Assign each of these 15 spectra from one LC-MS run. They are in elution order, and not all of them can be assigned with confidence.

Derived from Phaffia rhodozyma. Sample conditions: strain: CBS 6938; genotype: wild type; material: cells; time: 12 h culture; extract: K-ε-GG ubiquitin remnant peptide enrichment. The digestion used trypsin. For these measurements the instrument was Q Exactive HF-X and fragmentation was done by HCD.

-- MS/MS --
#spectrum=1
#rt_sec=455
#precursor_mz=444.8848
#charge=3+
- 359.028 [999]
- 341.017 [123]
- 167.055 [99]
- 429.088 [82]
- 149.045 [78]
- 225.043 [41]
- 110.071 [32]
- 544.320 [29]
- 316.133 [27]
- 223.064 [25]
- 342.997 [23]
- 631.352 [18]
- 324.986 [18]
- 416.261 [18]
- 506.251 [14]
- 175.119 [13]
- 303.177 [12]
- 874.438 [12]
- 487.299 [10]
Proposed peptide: PSHHGDASGAIQR - 90%
Theoretical neutral mass: 1331.6331 Da
Protein: 40s ribosomal protein s19 (A0A0F7SGS6)
Protein positions: 87-99
Matched peaks:
110.071  imm(H)
175.119  y1
303.177  y2
316.133  b6^2+
416.261  y3
487.299  y4
506.251  y10^2+
544.320  y5
631.352  y6
874.438  y9

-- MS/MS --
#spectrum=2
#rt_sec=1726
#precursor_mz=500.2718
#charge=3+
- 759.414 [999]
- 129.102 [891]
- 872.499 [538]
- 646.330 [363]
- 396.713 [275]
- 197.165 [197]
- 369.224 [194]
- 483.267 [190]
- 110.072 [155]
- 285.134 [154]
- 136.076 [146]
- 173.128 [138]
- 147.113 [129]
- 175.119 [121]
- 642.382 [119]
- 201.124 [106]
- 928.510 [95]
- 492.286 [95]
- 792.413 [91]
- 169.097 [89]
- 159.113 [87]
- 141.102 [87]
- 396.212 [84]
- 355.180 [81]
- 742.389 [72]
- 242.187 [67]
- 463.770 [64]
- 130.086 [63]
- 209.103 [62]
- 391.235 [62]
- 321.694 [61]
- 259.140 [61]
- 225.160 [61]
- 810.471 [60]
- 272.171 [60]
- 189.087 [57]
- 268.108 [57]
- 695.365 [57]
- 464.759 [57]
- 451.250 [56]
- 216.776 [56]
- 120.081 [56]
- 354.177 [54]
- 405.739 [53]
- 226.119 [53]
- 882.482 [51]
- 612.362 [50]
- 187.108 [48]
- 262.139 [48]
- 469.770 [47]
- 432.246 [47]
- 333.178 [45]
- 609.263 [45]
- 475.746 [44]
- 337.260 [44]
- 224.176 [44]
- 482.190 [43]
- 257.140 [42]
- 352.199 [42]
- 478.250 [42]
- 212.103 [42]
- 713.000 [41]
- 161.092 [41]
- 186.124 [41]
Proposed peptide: FHTGKPSAAAVVADK - 90%
Theoretical neutral mass: 1497.7940 Da
Protein: Succinate dehydrogenase [ubiquinone] cytochrome b small subunit (A0A0F7SGB2)
Protein positions: 26-40
Matched peaks:
110.072  imm(H)
120.081  imm(F)
129.102  y1-H2O
130.086  y1-NH3
147.113  y1
257.140  a2
262.139  y2
285.134  b2
333.178  y3
432.246  y4
451.250  y14^3+
464.759  y10^2+
475.746  b10-H2O^2+
928.510  y10

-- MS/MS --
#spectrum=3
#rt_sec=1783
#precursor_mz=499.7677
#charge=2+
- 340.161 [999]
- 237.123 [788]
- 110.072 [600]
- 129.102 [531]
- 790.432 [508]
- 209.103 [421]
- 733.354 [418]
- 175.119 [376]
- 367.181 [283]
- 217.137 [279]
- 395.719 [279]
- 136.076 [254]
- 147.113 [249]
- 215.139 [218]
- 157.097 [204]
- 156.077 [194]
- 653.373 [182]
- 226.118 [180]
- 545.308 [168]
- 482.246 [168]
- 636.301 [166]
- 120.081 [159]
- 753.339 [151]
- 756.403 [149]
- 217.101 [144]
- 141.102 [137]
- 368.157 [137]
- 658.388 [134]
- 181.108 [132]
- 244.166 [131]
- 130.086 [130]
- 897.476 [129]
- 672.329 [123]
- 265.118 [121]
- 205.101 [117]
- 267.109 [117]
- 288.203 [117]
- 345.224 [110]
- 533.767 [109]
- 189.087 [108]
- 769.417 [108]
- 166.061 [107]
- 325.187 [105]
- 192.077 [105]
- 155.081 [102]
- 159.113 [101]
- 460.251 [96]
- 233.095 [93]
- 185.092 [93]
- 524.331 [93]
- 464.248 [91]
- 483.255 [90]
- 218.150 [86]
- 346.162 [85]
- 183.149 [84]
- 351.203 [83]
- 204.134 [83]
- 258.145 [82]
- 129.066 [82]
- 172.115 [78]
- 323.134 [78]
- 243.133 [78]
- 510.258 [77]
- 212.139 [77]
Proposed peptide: AHHEVLHR - 98%
Theoretical neutral mass: 997.5206 Da
Protein: serine--tRNA ligase (A0A0F7SQZ0)
Protein positions: 148-155
Matched peaks:
110.072  imm(H)
175.119  y1
181.108  a2
209.103  b2
346.162  b3
395.719  y6^2+
464.248  y7^2+
524.331  y4
653.373  y5
790.432  y6

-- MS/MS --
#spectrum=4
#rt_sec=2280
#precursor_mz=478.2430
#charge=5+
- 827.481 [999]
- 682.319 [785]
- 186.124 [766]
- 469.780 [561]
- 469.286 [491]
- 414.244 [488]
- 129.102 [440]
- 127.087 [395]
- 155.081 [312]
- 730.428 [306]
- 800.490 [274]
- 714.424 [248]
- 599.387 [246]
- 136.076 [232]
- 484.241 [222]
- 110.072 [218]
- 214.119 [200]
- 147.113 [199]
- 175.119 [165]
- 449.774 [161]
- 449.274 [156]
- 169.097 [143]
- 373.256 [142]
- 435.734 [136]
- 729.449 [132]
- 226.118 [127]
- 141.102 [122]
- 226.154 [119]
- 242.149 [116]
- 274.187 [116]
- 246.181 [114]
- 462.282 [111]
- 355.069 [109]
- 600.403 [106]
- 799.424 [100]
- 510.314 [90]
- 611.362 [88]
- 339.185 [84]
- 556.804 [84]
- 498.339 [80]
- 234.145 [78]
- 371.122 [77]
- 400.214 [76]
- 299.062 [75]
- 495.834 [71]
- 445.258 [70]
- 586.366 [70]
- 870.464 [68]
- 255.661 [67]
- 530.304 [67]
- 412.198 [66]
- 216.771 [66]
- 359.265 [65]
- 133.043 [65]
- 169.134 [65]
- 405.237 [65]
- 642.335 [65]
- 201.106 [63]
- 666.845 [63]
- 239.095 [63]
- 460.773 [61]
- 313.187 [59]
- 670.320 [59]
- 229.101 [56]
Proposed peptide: KPVHLTAC[+57.0215]M[+15.9949]GYK[+114.0429]AGMTHVVR via the M+1 peak - 90%
Theoretical neutral mass: 2385.1868 Da
Protein: 60s ribosomal protein l3 (A0A0F7SSD0)
Protein positions: 39-58
Matched peaks:
110.072  imm(H)
133.043  imm(C(cam))
136.076  imm(Y)
175.119  y1
226.154  b2
255.661  y4^2+
274.187  y2
373.256  y3
400.214  y7^2+
435.734  y8^2+
445.258  b4-NH3
462.282  b4
510.314  y4
556.804  y9^2+
611.362  y5
666.845  y11^2+
730.428  b7-NH3
799.424  y7
870.464  y8

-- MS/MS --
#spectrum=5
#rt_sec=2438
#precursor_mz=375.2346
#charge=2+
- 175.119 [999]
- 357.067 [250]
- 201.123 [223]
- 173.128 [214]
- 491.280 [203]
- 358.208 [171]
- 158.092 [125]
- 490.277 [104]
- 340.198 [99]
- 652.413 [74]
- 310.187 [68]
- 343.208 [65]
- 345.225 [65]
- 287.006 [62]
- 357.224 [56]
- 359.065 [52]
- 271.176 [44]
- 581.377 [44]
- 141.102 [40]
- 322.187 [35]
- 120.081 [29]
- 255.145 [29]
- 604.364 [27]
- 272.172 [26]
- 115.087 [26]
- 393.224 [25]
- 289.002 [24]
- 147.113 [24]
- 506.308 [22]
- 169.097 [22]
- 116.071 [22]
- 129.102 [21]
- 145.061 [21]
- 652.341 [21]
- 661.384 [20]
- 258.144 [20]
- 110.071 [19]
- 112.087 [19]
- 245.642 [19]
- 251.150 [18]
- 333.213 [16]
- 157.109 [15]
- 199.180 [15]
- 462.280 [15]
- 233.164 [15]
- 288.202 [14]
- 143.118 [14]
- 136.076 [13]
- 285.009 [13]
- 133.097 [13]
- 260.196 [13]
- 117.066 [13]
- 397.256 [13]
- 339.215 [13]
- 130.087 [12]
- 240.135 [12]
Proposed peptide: PAALHLK - 85%
Theoretical neutral mass: 748.4596 Da
Protein: Carbamoyl phosphate synthase arginine-specific small chain (A0A0F7SLF5)
Protein positions: 36-42
Matched peaks:
110.071  imm(H)
129.102  y1-H2O
130.087  y1-NH3
141.102  a2
147.113  y1
169.097  b2
240.135  b3
245.642  b5^2+
260.196  y2
397.256  y3
462.280  a5
490.277  b5
581.377  y5
652.413  y6

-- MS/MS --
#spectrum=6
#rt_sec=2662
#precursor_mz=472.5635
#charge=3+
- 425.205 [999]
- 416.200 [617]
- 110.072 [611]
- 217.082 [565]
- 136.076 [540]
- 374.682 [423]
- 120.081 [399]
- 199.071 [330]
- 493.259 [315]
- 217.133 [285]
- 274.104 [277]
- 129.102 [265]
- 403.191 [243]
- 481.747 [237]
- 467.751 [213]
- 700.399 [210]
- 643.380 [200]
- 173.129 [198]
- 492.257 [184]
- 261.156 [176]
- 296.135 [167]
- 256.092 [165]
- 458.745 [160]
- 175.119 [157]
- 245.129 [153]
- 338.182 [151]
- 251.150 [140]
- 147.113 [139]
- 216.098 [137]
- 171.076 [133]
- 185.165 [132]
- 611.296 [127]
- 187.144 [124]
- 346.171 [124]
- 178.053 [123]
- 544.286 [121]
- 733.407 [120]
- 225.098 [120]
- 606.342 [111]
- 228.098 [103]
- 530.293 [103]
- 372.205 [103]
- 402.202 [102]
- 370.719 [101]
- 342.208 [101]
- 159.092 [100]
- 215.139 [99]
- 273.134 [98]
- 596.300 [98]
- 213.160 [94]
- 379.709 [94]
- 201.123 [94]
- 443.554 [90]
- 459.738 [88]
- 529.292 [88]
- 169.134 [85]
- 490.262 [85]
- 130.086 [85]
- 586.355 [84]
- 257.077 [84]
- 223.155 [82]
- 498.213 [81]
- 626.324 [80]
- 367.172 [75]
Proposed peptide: TGHAMLHTLYGQS - 99%
Theoretical neutral mass: 1414.6663 Da
Protein: Succinate dehydrogenase [ubiquinone] flavoprotein subunit, mitochondrial (A0A0F7SV99)
Protein positions: 186-198
Matched peaks:
110.072  imm(H)
136.076  imm(Y)
187.144  int. TL-CO
215.139  int. TL
216.098  y2-H2O
217.082  y2-NH3
223.155  int. LH-CO
251.150  int. LH
274.104  y3-NH3
296.135  b3
367.172  b4
374.682  b7^2+
403.191  y7^2+
416.200  b8-H2O^2+
425.205  b8^2+
459.738  y8^2+
481.747  b9^2+
498.213  b5
611.296  b6

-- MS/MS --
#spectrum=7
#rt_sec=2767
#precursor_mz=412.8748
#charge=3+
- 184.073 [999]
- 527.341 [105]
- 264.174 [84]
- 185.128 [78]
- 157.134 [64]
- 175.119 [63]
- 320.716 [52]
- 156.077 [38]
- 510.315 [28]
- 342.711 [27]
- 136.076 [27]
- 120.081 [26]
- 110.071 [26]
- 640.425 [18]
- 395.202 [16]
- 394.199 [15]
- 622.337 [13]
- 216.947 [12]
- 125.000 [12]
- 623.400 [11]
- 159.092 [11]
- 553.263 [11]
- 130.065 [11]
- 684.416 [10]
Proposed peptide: none found

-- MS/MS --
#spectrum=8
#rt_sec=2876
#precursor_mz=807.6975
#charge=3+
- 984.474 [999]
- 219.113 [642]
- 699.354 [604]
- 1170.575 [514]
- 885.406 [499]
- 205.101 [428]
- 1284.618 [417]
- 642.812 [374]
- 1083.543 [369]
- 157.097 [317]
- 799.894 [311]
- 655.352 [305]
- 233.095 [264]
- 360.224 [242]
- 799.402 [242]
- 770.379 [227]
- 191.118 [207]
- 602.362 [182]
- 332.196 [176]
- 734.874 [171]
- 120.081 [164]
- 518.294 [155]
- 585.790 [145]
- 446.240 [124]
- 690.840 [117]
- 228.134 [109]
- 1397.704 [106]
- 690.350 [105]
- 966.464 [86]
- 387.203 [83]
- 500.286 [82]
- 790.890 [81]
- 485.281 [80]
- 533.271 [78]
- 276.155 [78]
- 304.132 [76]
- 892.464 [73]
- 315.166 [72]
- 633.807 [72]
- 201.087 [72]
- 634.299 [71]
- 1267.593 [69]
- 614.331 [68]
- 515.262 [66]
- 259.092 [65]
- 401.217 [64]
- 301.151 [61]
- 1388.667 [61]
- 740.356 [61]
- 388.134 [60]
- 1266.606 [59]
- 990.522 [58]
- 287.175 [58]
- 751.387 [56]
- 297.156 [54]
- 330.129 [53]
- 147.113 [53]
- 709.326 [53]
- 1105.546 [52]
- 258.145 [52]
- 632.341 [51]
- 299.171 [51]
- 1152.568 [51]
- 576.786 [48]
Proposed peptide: TMAEEEEVNGPEDSSDVK[+114.0429]K[+114.0429]V - 35%
Matched peaks:
205.101  a2
233.095  b2
304.132  b3
360.224  y2
602.362  y3
990.522  y7
1105.546  y8
1388.667  y11

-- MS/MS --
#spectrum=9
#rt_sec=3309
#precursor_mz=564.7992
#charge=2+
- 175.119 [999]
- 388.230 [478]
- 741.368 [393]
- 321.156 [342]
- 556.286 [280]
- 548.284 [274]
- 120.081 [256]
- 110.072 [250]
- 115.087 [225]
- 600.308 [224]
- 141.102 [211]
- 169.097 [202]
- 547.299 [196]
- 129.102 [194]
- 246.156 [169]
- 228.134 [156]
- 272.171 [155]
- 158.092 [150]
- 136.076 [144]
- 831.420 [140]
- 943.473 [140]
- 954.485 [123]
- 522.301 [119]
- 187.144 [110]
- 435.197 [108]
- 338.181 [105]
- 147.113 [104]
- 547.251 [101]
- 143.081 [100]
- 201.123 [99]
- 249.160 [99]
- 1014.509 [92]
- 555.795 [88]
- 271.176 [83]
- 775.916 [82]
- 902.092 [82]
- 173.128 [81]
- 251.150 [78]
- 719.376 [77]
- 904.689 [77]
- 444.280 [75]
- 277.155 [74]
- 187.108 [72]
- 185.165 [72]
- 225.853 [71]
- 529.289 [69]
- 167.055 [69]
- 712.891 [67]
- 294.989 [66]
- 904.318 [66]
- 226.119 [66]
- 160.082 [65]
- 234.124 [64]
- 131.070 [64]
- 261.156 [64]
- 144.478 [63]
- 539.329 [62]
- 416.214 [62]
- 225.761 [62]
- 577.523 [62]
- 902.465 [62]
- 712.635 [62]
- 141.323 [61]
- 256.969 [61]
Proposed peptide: PAFGRPDAAAR - 99%
Theoretical neutral mass: 1127.5836 Da
Protein: Related to 2-hydroxy-3-oxopropionate reductase (A0A0F7SP91)
Protein positions: 178-188
Matched peaks:
115.087  int. AA-CO
120.081  imm(F)
141.102  a2
143.081  int. AA
158.092  y1-NH3
169.097  b2
175.119  y1
246.156  y2
388.230  y4
529.289  b5
555.795  precursor-H2O^2+
556.286  precursor-NH3^2+
600.308  y6
741.368  b7
943.473  y9-NH3
954.485  b10
1014.509  y10-NH3

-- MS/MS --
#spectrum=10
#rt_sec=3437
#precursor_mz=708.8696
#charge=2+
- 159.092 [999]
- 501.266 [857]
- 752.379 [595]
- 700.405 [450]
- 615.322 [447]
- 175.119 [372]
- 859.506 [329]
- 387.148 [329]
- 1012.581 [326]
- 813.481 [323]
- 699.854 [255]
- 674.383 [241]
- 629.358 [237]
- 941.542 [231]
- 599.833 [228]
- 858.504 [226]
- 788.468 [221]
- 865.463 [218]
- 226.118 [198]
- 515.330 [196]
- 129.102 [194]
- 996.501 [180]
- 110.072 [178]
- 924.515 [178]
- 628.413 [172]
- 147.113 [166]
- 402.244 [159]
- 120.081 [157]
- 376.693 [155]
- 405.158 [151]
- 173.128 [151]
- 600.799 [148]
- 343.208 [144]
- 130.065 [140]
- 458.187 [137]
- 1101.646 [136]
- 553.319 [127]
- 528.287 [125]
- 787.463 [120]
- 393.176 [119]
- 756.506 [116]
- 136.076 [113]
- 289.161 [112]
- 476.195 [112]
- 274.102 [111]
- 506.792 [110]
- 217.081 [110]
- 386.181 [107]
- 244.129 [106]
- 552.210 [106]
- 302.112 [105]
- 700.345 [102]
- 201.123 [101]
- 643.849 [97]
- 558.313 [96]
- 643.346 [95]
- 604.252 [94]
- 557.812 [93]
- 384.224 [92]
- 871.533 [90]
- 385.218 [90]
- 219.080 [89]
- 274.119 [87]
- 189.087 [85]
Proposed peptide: WDENDKLIINR via the M+1 peak - 99%
Theoretical neutral mass: 1414.7205 Da
Protein: Predicted haloacid dehalogenase-like hydrolase (A0A0F7SW29)
Protein positions: 134-144
Matched peaks:
159.092  imm(W)
175.119  y1
274.119  a2
289.161  y2
302.112  b2
385.218  y3-NH3
402.244  y3
515.330  y4
557.812  y9^2+
558.313  y9^2+ 13C
615.322  y10^2+
628.413  y5
699.854  precursor-NH3^2+
756.506  y6
871.533  y7
Further peaks fit a co-eluting peptide: MSWAQIAKPQEK/2 at m/z 708.87, with y1 147.113, b2 219.080, b3 405.158, b4 476.195, y4 501.266, b5 604.252, y5 629.358, y7 813.481, y8 941.542, y9 1012.581

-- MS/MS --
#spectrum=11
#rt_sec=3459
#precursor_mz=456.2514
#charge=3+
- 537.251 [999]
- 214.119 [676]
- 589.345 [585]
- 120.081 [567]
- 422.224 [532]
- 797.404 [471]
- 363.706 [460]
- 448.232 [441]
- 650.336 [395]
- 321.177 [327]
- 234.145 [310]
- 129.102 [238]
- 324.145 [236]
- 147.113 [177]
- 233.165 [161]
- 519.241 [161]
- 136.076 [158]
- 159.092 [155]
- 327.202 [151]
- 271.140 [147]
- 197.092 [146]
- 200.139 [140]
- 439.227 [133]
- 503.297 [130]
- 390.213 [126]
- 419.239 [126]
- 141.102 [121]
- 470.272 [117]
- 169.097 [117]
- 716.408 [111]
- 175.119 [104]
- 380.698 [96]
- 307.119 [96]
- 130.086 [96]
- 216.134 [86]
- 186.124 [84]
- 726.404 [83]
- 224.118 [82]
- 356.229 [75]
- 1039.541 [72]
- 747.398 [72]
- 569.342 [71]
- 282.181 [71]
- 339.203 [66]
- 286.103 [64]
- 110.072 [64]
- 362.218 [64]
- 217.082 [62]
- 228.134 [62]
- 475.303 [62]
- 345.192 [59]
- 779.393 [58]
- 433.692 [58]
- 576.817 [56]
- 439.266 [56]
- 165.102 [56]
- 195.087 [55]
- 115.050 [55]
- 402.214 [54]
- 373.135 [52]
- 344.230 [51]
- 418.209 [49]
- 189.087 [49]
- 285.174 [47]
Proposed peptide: VNLK[+114.0429]FIDTSSK via the M+1 peak - 99%
Theoretical neutral mass: 1364.7300 Da
Protein: 60s ribosomal protein l3 (A0A0F7SSD0)
Protein positions: 355-365
Matched peaks:
120.081  imm(F)
129.102  y1-H2O
130.086  y1-NH3
147.113  y1
186.124  a2
189.087  int. TS
197.092  b2-NH3
200.139  int. NL-CO
214.119  b2
216.134  y2-H2O
217.082  int. DT
228.134  int. NL
234.145  y2
285.174  b4^2+
321.177  y3
327.202  b3
356.229  int. LK[+114.0429]
362.218  int. K[+114.0429]F-CO
390.213  int. K[+114.0429]F
422.224  y4
470.272  int. NLK[+114.0429]
503.297  int. LK[+114.0429]F
519.241  y5-H2O
537.251  y5
569.342  b4
576.817  y9^2+
650.336  y6
716.408  b5
779.393  y7-H2O
797.404  y7
1039.541  y8

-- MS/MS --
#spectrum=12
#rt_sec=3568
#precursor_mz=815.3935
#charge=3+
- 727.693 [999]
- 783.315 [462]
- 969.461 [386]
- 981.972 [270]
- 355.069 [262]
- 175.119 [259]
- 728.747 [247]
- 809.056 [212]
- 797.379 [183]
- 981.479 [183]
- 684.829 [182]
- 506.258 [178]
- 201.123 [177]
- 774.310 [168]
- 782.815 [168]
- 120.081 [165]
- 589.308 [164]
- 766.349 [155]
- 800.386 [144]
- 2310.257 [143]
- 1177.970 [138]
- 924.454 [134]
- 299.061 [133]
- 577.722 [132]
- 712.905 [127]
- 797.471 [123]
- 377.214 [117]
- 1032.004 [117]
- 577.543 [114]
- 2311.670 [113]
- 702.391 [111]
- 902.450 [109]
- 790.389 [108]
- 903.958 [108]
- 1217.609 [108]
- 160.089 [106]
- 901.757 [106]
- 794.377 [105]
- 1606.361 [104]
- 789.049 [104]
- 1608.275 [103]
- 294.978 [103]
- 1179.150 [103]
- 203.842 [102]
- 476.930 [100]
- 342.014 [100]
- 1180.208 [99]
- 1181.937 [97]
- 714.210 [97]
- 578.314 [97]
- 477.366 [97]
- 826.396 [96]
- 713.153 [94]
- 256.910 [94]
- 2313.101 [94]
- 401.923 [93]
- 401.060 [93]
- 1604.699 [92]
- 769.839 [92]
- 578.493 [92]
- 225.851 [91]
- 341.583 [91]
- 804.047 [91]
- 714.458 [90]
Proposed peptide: FDTTGGPVSGRPSYRPFDETTR via the M+1 peak - 60%
Matched peaks:
120.081  imm(F)
175.119  y1
377.214  y3
506.258  y4
684.829  y11^2+
727.693  y20^3+
809.056  precursor-H2O^3+
826.396  y14-NH3^2+
924.454  y16-NH3^2+
969.461  b18^2+
981.479  y18-NH3^2+
981.972  y18-NH3^2+ 13C
1032.004  y19-NH3^2+

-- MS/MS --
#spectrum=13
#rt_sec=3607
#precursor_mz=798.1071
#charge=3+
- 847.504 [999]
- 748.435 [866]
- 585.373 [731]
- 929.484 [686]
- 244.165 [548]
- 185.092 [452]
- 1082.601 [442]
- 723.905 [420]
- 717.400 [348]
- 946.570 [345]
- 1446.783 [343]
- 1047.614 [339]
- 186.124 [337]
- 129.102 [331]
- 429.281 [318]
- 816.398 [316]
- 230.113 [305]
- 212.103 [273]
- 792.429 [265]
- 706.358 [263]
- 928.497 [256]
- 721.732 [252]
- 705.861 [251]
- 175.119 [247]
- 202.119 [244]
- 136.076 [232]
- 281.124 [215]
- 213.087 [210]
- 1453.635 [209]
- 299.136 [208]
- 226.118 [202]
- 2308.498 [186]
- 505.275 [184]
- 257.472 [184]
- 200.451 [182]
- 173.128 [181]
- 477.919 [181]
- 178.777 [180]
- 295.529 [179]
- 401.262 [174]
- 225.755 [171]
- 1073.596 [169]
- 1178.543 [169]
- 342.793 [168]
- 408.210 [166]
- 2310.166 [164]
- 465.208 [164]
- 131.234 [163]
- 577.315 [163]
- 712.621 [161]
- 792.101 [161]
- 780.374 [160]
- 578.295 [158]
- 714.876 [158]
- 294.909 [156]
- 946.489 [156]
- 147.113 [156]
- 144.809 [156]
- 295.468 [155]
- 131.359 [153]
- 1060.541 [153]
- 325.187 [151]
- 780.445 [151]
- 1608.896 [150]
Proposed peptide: QTPQVHAALPSNTTVVYGVGKPK - 99%
Theoretical neutral mass: 2391.2910 Da
Protein: Nascent polypeptide-associated complex subunit beta (A0A0F7SK58)
Protein positions: 71-93
Matched peaks:
129.102  y1-H2O
136.076  imm(Y)
147.113  y1
185.092  int. PS
186.124  int. GK
202.119  a2
212.103  b2-H2O
213.087  b2-NH3
226.118  int. PQ
230.113  b2
244.165  y2
281.124  int. PSN-H2O
299.136  int. PSN
325.187  int. PQV
408.210  b8-H2O^2+
429.281  y4
585.373  y6
721.732  y21^3+
723.905  y14^2+
748.435  y7
780.445  y15^2+
792.101  precursor-H2O^3+
792.429  precursor-NH3^3+
816.398  b8-NH3
847.504  y8
928.497  b9-H2O
929.484  b9-NH3
946.570  y9
1047.614  y10
1073.596  y21-NH3^2+
1446.783  y14

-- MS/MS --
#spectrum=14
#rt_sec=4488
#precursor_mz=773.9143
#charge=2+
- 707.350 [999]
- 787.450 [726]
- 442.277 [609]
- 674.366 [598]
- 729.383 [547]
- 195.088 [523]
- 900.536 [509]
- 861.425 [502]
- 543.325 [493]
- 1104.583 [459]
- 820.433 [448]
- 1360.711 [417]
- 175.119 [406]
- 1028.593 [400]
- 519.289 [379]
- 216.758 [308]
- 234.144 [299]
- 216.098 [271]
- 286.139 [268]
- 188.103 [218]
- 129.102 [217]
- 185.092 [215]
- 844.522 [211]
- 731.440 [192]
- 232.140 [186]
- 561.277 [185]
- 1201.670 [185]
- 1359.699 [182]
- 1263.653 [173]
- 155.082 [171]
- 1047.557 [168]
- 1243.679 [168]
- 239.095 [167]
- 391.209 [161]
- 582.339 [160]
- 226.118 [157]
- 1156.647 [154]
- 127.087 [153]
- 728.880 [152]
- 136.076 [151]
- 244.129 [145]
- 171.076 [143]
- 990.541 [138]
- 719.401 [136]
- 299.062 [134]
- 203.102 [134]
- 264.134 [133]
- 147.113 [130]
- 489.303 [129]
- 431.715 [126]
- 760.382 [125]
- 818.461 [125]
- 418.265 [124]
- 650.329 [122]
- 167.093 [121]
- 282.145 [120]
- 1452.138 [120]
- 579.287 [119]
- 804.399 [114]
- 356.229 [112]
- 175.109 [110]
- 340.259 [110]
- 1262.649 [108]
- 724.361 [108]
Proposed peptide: TTTSQQLLMTPIGR - 99%
Theoretical neutral mass: 1545.8185 Da
Protein: HLH transcription factor EBF/Olf-1 and related DNA binding proteins (A0A0F7SPP8)
Protein positions: 514-527
Matched peaks:
175.109  a2
175.119  y1
185.092  b2-H2O
203.102  b2
232.140  y2
286.139  b3-H2O
442.277  y4
543.325  y5
674.366  y6
760.382  b7
787.450  y7
900.536  y8
1028.593  y9
1156.647  y10
1243.679  y11

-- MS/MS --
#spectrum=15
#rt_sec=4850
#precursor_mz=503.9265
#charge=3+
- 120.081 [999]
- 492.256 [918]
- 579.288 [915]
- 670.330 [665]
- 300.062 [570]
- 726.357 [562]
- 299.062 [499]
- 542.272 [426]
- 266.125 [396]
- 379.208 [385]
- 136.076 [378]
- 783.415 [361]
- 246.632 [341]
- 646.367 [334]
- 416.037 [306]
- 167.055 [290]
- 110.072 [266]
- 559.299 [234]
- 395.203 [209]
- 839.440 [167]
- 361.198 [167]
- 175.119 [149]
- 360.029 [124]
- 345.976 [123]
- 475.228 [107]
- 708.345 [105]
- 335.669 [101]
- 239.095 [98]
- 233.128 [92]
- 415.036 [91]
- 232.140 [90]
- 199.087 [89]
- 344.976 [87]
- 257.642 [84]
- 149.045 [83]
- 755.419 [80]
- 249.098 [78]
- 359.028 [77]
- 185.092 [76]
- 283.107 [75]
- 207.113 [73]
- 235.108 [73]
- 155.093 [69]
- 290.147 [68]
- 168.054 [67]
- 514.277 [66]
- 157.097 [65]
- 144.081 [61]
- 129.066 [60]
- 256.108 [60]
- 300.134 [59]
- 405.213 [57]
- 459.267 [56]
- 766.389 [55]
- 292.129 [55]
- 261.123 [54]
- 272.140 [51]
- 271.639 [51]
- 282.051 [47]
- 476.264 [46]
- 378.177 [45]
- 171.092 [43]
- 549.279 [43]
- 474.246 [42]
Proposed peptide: HQLYQLFSPYGR via the M+1 peak - 99%
Theoretical neutral mass: 1507.7572 Da
Protein: Spliceosomal protein snRNP-U1A/U2B (A0A0F7SHU6)
Protein positions: 24-35
Matched peaks:
110.072  imm(H)
120.081  imm(F)
136.076  imm(Y)
157.097  int. SP-CO
175.119  y1
185.092  int. SP
207.113  int. FS-CO
232.140  y2
233.128  int. PY-CO
235.108  int. FS
246.632  y4^2+
249.098  b2-NH3
261.123  int. PY
266.125  b2
271.639  b4^2+
272.140  b4^2+ 13C
290.147  y5^2+
292.129  int. YQ
335.669  b5^2+
361.198  b3-H2O
378.177  y3-NH3
379.208  b3
395.203  y3
405.213  int. QLY
474.246  y4-H2O
475.228  y4-NH3
492.256  y4
514.277  a4
542.272  b4
549.279  b9-NH3^2+
579.288  y5
670.330  b5
708.345  y6-H2O
726.357  y6
755.419  a6
766.389  b6-NH3
783.415  b6
839.440  y7